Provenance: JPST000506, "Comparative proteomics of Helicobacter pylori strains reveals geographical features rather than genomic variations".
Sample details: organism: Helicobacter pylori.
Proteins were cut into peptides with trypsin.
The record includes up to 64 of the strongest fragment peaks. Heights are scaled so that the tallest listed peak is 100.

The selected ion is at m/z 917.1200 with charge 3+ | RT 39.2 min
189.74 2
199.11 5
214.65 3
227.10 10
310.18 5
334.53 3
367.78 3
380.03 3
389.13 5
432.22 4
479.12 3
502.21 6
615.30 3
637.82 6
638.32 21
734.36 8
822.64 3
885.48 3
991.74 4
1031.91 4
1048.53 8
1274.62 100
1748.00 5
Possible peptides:
#1 DGDTILVGGFGLC[+57.0215]GIPEYAIDYIYK 90%
Calculated monoisotopic mass: 2748.3357 Da | Error: +0.9 ppm | Bonds covered: 7 of 24 | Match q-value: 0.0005 | Observed mass: 2748.338 Da | Residues the ladder does not order: D1-T4, V7-I15, P16-E17, A19-I23, Y24-K25
Peaks accounted for:
mz,ion
199.11,internal PE-28
227.10,internal PE
310.18,y2
389.13,b4
502.21,b5
615.30,b6
637.82,y10^2+
885.48,y7
1048.53,y8
1274.62,y10